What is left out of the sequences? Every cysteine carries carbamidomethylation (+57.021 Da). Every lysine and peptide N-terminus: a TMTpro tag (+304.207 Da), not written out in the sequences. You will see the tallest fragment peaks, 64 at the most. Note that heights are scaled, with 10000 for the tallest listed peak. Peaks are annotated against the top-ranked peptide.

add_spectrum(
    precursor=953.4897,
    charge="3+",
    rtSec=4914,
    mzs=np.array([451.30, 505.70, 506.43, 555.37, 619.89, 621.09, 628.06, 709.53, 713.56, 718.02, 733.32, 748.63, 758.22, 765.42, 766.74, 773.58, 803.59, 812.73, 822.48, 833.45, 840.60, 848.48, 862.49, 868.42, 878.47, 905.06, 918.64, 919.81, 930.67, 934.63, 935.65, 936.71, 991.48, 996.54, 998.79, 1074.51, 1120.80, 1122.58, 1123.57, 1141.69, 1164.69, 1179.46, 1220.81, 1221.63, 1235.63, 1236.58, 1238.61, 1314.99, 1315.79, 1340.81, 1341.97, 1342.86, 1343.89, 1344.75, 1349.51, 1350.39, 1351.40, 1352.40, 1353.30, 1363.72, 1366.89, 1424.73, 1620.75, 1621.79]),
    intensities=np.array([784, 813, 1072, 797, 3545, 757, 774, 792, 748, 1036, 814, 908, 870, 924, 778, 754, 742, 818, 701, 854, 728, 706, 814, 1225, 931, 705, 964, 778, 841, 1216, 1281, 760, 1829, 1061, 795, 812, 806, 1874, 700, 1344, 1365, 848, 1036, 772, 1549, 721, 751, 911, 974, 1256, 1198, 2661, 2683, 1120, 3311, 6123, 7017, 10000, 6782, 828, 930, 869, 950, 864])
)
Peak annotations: 555.37 = y6 2+, 619.89 = y7 2+, 718.02 = b10 2+, 733.32 = b4, 748.63 = y10 2+, 803.59 = y11-H2O 2+, 812.73 = y11 2+, 862.49 = b5, 934.63 = y13 2+, 991.48 = b6, 996.54 = y5, 1120.80 = y16 2+, 1122.58 = b7, 1123.57 = b7 M+1, 1220.81 = y18 2+, 1235.63 = b8, 1236.58 = b8 M+1, 1238.61 = y7, 1342.86 = b18 2+, 1363.72 = b9, 1424.73 = y9, 1620.75 = b12, 1621.79 = b12 M+1
Call: NLSNEEMIQAADELEEMKR (99%)
Molecular formula: C107[13C]14H202N28[15N]4O42S2
Calculated monoisotopic mass: 2857.4447 Da
Matched intensity: 29%
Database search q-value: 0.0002
Protein: Transcription elongation factor A protein-like 1 (TCEAL1, Q15170)
Residues: 121-139
Measured neutral mass: 2857.447 Da
Order not shown by the fragments: L2-S3, A11-D12, E15-K18

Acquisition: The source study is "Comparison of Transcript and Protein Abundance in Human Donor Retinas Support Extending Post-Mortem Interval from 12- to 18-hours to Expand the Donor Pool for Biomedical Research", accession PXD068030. The sample derives from Homo sapiens. Experimental condition: material: retina (macular punch inferior to fovea); mixed in multiplex: post-mortem interval 12 h and 18 h, 7 donors; fraction: high pH fraction 21% acetonitrile. Proteins were digested with trypsin. MS instrument: Orbitrap Eclipse | fragmentation: CID. Fragments were measured at unit resolution, so match them within 0.5 m/z.